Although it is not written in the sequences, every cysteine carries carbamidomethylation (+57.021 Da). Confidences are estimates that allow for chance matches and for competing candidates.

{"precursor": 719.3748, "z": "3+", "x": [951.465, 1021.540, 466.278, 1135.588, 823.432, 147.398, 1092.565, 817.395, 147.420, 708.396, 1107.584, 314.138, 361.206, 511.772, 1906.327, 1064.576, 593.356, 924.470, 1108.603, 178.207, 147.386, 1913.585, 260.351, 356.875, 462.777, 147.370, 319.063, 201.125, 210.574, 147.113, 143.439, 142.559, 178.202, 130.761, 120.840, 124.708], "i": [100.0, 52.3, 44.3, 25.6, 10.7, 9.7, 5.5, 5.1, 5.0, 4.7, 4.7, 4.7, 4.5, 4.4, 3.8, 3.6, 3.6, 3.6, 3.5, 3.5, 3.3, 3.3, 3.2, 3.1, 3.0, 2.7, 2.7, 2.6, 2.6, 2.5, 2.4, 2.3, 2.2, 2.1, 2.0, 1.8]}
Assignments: 466.278 = y4 | 708.396 = y6 +LE | 823.432 = y7 +D | 924.470 = y8 +T | 1021.540 = y9 +P | 1092.565 = y10 +A | 593.356 = b5 | 361.206 = b6++ +Q | 951.465 = b8 +DD | 1135.588 = b10 +IA
First choice: RIHSVQDDIAPTDLEPPPR (0.99)
Calculated mass: 2155.1022 Da
Precursor mass error: +0.2 ppm
Share of listed intensity explained: 74%
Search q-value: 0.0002
Taxon: Trichoplusia ni

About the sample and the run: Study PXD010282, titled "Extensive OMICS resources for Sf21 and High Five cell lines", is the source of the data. The study covers Spodoptera frugiperda and Trichoplusia ni. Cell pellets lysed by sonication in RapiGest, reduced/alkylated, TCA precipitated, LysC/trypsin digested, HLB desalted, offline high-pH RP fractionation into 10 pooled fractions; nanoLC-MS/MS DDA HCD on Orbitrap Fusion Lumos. Sample details: strain: High Five; material: cells; extract: tryptic peptides, high pH reversed-phase prefractionated; method: MaxQuant Andromeda peak list, HCD FTMS. For digestion, trypsin was used. Where isotope peaks gave a fragment's charge, it was converted to its singly charged m/z.